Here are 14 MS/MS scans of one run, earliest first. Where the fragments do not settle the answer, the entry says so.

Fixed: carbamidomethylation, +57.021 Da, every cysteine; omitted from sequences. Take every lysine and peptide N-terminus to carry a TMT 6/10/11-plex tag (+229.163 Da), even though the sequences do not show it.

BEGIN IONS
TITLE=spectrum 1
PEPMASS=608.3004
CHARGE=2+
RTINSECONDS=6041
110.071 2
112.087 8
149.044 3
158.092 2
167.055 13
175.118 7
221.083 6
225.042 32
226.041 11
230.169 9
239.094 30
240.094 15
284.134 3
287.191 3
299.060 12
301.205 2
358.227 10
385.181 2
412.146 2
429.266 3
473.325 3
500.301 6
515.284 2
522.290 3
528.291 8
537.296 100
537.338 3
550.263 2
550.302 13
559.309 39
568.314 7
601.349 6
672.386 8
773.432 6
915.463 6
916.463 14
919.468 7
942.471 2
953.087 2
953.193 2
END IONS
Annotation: 175.118 y_1, 287.191 b_1, 358.227 b_2, 429.266 b_3, 500.301 b_4, 601.349 b_5, 672.386 b_6, 773.432 b_7, 158.092 y_1-NH3, 559.309 parent-H3PO4++, 112.087 imm R-NH3, 230.169 whole tag
Call: GAAATATTS[Phospho]R [moderate] or GAAATATT[Phospho]SR [very weak]
Too few site-determining ions to place the modification firmly.

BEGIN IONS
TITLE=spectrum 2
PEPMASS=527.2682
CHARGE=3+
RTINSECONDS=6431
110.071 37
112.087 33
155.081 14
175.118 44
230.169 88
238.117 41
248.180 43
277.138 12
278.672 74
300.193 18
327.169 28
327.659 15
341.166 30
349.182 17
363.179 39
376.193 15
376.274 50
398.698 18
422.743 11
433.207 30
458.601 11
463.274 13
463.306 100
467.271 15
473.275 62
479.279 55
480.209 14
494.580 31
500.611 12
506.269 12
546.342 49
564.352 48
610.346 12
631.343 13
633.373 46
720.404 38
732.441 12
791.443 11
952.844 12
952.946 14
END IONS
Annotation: 376.274 y_1, 463.306 y_2, 610.346 y_3, 277.138 b_2++, 327.659 b_3++, 363.179 b_4++, 398.698 b_5++, 546.342 y_3-CH4SO, 633.373 y_4-CH4SO, 720.404 y_5-CH4SO, 791.443 y_6-CH4SO, 278.672 b_3-H3PO4++, 433.207 b_6-H2O++, 112.087 imm R-NH3, 230.169 whole tag
Call: RS[Phospho]TAASSM[Oxidation]SK [moderate] or RST[Phospho]AASSM[Oxidation]SK [very weak]
Too few site-determining ions to place the modification firmly.

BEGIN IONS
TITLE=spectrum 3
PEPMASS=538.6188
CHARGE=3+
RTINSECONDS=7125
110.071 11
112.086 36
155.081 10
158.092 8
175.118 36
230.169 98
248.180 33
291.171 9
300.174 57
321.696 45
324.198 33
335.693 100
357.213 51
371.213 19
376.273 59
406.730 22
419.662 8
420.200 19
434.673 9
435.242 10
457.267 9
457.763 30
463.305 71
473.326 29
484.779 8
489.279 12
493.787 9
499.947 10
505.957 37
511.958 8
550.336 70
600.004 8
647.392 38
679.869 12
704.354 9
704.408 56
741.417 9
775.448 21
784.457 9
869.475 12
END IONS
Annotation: 376.273 y_1, 463.305 y_2, 550.336 y_3, 647.392 y_4, 324.198 y_4++, 704.408 y_5, 775.448 y_6, 420.200 b_6++, 300.174 b_4-H3PO4++, 335.693 b_5-H3PO4++, 741.417 b_6-H3PO4, 371.213 b_6-H3PO4++, 406.730 b_7-H3PO4++, 869.475 b_8-H3PO4, 435.242 b_8-H3PO4++, 505.957 parent-H3PO4+++, 155.081 internal-GP, 112.086 imm R-NH3, 230.169 whole tag
Call: RGSS[Phospho]AAAGPSSK [strong] or RGS[Phospho]SAAAGPSSK [very weak]
Too few site-determining ions to place the modification firmly.
Modifications: phosphorylation on S4; Molecular formula: C58[13C]8H115N18[15N]2O24P; Calculated monoisotopic mass: 1612.8340 Da

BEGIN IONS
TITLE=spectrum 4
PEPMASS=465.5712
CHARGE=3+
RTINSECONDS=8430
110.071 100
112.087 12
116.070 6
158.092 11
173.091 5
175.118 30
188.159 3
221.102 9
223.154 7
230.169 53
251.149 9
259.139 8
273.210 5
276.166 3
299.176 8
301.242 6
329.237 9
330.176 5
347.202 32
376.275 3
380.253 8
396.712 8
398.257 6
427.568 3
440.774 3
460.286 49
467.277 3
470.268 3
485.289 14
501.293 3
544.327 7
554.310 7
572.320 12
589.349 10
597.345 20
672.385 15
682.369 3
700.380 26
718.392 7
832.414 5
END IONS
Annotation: 175.118 y_1, 276.166 y_2, 347.202 y_3, 460.286 y_4, 597.345 y_5, 299.176 y_5++, 329.237 b_1, 158.092 y_1-NH3, 259.139 y_2-NH3, 330.176 y_3-NH3, 398.257 b_2-H3PO4, 485.289 b_3-H3PO4, 572.320 b_4-H3PO4, 700.380 b_5-H3PO4, 301.242 a_1, 173.091 internal-AT, 223.154 internal-HL-CO, 251.149 internal-HL, 110.071 imm H, 112.087 imm R-NH3, 230.169 whole tag
Call: VS[Phospho]SSQHLATR [moderate] or VSS[Phospho]SQHLATR [very weak] or VSSS[Phospho]QHLATR [very weak]
Too few site-determining ions to place the modification firmly.

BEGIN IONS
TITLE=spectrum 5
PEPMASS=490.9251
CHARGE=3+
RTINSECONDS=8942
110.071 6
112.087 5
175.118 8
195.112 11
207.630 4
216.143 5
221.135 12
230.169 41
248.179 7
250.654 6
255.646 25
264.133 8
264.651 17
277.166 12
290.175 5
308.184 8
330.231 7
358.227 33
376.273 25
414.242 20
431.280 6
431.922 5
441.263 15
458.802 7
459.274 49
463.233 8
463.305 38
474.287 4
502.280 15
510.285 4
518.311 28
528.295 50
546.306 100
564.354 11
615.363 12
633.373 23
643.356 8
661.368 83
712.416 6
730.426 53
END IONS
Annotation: 376.273 y_1, 463.305 y_2, 564.354 y_3, 463.233 y_6++, 358.227 b_1, 459.274 b_2, 546.306 b_3, 643.356 b_4, 633.373 y_4-H3PO4, 730.426 y_5-H3PO4, 414.242 y_6-H3PO4++, 441.263 b_2-H2O, 528.295 b_3-H2O, 330.231 a_1, 431.280 a_2, 518.311 a_3, 615.363 a_4, 195.112 internal-PP, 230.169 whole tag
Call: QTSPPS[Phospho]TSK [strong] or QTSPPST[Phospho]SK [very weak]
Too few site-determining ions to place the modification firmly.
Modifications: phosphorylation on S6; Molecular formula: C54[13C]8H106N13[15N]2O23P; Calculated monoisotopic mass: 1469.7533 Da

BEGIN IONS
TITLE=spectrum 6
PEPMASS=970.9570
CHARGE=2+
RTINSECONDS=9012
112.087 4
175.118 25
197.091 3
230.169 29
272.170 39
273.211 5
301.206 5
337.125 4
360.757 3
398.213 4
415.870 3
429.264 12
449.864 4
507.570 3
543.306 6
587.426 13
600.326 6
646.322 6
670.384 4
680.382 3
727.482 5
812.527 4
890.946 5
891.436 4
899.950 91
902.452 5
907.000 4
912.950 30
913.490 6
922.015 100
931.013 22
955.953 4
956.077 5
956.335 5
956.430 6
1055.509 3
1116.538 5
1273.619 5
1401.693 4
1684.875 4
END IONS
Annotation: 175.118 y_1, 272.170 y_2, 301.206 b_1, 429.264 b_2, 543.306 b_3, 600.326 b_4, 902.452 b_8, 1273.619 b_13, 1401.693 b_15, 273.211 a_1, 112.087 imm R-NH3, 230.169 whole tag
Call: AQNGSGSAGSGGLGATS[Phospho]PR [strong]
Modifications: phosphorylation on S17; Molecular formula: C71[13C]4H127N25[15N]O32P; Calculated monoisotopic mass: 1939.8952 Da

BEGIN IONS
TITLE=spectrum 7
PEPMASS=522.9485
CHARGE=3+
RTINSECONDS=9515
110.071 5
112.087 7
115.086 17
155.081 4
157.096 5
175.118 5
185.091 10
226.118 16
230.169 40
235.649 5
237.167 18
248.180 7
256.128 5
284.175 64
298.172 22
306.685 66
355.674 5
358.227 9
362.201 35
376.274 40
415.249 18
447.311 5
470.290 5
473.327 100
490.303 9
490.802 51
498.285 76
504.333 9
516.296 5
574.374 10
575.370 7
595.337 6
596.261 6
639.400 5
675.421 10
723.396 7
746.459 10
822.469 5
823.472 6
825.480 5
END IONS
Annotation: 376.274 y_1, 473.327 y_2, 237.167 y_2++, 574.374 y_3, 675.421 y_4, 746.459 y_5, 358.227 b_2, 415.249 b_3, 596.261 b_4, 498.285 b_4-H3PO4, 595.337 b_5-H3PO4, 723.396 b_6-H3PO4, 226.118 internal-PQ, 230.169 whole tag
Call: GAGT[Phospho]PQATTPK [very strong]
Modifications: phosphorylation on T4; Molecular formula: C59[13C]8H114N15[15N]2O23P; Calculated monoisotopic mass: 1565.8220 Da

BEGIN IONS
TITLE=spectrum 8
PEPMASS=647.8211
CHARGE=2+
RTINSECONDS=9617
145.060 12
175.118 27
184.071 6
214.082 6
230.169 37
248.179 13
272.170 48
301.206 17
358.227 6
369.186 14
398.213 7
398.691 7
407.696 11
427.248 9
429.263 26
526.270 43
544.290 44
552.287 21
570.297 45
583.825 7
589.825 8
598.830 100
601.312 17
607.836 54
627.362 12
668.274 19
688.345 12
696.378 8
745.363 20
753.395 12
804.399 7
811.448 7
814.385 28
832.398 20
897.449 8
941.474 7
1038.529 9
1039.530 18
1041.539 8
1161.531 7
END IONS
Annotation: 175.118 y_1, 570.297 y_5, 358.227 b_2, 369.186 y_3-NH3, 552.287 y_5-H2O, 427.248 b_3-H2O, 627.362 b_5-H3PO4, 804.399 b_6-H2O, 811.448 b_7-H3PO4, 598.830 parent-H3PO4++, 230.169 whole tag
Call: GASLS[Phospho]PSPNR [weak] or GAS[Phospho]LSPSPNR [very weak]
Too few site-determining ions to place the modification firmly.

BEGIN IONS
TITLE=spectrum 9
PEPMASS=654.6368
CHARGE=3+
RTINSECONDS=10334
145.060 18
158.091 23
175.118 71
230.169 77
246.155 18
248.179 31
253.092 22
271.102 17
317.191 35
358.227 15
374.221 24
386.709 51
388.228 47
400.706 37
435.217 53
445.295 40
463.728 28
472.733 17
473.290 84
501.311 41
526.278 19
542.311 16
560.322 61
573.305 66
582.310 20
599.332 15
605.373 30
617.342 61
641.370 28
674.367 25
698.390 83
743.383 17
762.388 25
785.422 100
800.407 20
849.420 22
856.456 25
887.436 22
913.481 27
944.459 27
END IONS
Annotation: 175.118 y_1, 246.155 y_2, 317.191 y_3, 388.228 y_4, 501.311 y_5, 762.388 y_8, 849.420 y_9, 374.221 b_2, 473.290 b_3, 560.322 b_4, 617.342 b_5, 674.367 b_6, 158.091 y_1-NH3, 641.370 y_7-CH4SO, 698.390 y_8-CH4SO, 785.422 y_9-CH4SO, 856.456 y_10-CH4SO, 913.481 y_11-CH4SO, 542.311 b_4-H2O, 599.332 b_5-H2O, 743.383 b_7-H3PO4, 800.407 b_8-H3PO4, 887.436 b_9-H3PO4, 944.459 b_10-H3PO4, 445.295 a_3, 145.060 internal-SG, 230.169 whole tag
Call: SGVSGGS[Phospho]GSGASGGM[Oxidation]LAAAR [strong] or SGVSGGSGS[Phospho]GASGGM[Oxidation]LAAAR [very weak]
Too few site-determining ions to place the modification firmly.
Modifications: phosphorylation on S7 and oxidation on M15; Molecular formula: C71[13C]4H130N24[15N]O32PS; Calculated monoisotopic mass: 1960.8877 Da

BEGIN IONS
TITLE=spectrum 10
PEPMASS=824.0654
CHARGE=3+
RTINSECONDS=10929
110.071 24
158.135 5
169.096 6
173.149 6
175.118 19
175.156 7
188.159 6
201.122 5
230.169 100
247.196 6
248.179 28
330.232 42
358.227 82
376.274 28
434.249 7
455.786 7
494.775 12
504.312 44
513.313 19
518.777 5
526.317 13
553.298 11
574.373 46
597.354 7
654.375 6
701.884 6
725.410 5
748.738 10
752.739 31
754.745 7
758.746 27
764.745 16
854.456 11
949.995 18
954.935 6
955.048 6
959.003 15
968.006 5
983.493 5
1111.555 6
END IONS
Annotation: 376.274 y_1, 574.373 y_3, 553.298 y_7++, 358.227 b_1, 526.317 b_3, 597.354 b_4, 654.375 b_5, 725.410 b_6, 854.456 b_7, 983.493 b_8, 1111.555 b_10, 455.786 y_6-H3PO4++, 504.312 y_7-H3PO4++, 330.232 a_1, 169.096 internal-PA, 230.169 whole tag
Call: QPAAGAEEAGSS[Phospho]PPRT[Phospho]PTK [strong] or QPAAGAEEAGS[Phospho]SPPRT[Phospho]PTK [very weak]
Too few site-determining ions to place the modification firmly.
Modifications: phosphorylation on S12 and phosphorylation on T16; Molecular formula: C93[13C]8H168N26[15N]2O39P2; Calculated monoisotopic mass: 2469.1708 Da

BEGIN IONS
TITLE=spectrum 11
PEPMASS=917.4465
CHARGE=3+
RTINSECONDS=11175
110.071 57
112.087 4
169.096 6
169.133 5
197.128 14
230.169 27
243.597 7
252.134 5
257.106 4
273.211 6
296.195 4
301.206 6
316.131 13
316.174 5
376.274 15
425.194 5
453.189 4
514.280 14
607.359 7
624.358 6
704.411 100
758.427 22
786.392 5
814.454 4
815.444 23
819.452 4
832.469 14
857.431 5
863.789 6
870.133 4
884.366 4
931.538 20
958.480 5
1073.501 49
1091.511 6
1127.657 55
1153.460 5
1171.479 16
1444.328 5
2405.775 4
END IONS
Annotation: 376.274 y_1, 607.359 y_4, 704.411 y_5, 832.469 y_6, 931.538 y_7, 1127.657 y_9, 301.206 b_1, 884.366 b_8, 1171.479 b_11, 814.454 y_6-H2O, 815.444 y_6-NH3, 514.280 b_4-H3PO4, 786.392 b_8-H3PO4, 857.431 b_9-H3PO4, 958.480 b_10-H3PO4, 1073.501 b_11-H3PO4, 1153.460 b_11-H2O, 273.211 a_1, 169.096 internal-PA, 169.133 internal-PV-CO, 197.128 internal-PV, 296.195 internal-PVV, 316.131 internal-PAM[Oxidation], 453.189 internal-PAM[Oxidation]H, 110.071 imm H, 230.169 whole tag
Call: ASGS[Phospho]GSGAATDPAM[Oxidation]HPVVQPGSSK [weak] or AS[Phospho]GSGSGAATDPAM[Oxidation]HPVVQPGSSK [very weak] or ASGSGS[Phospho]GAATDPAM[Oxidation]HPVVQPGSSK [very weak]
Too few site-determining ions to place the modification firmly.

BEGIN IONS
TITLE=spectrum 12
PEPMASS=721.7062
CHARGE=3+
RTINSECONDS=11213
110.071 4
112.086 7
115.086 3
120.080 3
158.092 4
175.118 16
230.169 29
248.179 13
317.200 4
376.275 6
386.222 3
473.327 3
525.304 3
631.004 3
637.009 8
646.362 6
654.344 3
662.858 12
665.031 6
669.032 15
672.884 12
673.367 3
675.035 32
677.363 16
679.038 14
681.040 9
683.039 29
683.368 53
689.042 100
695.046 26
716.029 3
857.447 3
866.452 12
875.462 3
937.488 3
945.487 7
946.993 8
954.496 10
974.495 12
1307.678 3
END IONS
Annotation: 175.118 y_1, 646.362 y_6, 974.495 y_10, 662.858 y_13++, 317.200 b_1, 158.092 y_1-NH3, 1307.678 y_13-NH3, 654.344 y_13-NH3++, 386.222 b_2-H3PO4, 689.042 parent-H3PO4+++, 716.029 parent-NH3+++, 112.086 imm R-NH3, 120.080 imm F, 230.169 whole tag
Call: SS[Phospho]AGARPPRPGSSPVAFGR [strong] or S[Phospho]SAGARPPRPGSSPVAFGR [very weak]
Too few site-determining ions to place the modification firmly.
Modifications: phosphorylation on S2; Molecular formula: C87[13C]4H149N29[15N]O29P; Calculated monoisotopic mass: 2162.0949 Da

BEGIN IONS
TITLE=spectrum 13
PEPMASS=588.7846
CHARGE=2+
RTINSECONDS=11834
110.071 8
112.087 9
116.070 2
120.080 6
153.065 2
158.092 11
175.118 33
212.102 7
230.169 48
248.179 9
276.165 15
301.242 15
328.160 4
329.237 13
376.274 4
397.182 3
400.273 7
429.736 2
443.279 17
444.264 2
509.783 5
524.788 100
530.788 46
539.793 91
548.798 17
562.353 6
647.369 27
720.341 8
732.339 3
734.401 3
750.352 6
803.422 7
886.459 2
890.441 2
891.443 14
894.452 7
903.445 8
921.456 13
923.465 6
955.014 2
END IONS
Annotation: 175.118 y_1, 276.165 y_2, 329.237 b_1, 443.279 b_2, 647.369 b_4, 734.401 b_5, 158.092 y_1-NH3, 750.352 y_7-H3PO4, 803.422 b_6-H3PO4, 301.242 a_1, 562.353 a_3, 539.793 parent-H3PO4++, 112.087 imm R-NH3, 120.080 imm F, 230.169 whole tag
Call: VNFGSS[Phospho]TR [strong]
Modifications: phosphorylation on S6; Molecular formula: C44[13C]4H79N13[15N]O18P; Calculated monoisotopic mass: 1175.5539 Da

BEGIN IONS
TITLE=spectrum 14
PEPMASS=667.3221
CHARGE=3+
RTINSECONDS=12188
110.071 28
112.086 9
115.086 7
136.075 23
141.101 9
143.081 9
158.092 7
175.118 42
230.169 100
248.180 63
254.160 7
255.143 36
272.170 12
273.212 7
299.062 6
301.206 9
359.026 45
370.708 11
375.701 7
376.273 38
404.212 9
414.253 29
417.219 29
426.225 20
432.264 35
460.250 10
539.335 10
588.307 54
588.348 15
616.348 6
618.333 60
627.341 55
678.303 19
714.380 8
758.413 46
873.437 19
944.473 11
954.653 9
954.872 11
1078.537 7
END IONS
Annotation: 175.118 y_1, 272.170 y_2, 460.250 y_4, 588.307 y_6, 758.413 y_8, 873.437 y_9, 944.473 y_10, 432.264 b_2, 616.348 b_4, 158.092 y_1-NH3, 254.160 y_2-H2O, 255.143 y_2-NH3, 370.708 y_8-H2O++, 414.253 b_2-H2O, 588.348 a_4, 112.086 imm R-NH3, 230.169 whole tag
Call: TTPSS[Phospho]TTAADGLGATSPR [weak] or TTPSST[Phospho]TAADGLGATSPR [very weak] or TTPSSTT[Phospho]AADGLGATSPR [very weak] or TTPS[Phospho]STTAADGLGATSPR [very weak]
Too few site-determining ions to place the modification firmly.

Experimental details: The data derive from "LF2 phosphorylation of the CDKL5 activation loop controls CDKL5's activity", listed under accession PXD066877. The sample under study is from Chlamydomonas reinhardtii. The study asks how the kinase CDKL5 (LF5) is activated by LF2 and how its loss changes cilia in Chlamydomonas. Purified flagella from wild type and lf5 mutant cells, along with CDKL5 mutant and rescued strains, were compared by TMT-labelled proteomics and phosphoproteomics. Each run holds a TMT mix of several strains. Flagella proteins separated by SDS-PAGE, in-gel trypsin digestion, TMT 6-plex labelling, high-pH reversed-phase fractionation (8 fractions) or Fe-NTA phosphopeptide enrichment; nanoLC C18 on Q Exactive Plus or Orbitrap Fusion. Experimental condition: method: TMT 6-plex, Q Exactive Plus. Proteolysis was carried out with trypsin. Fragmentation = HCD.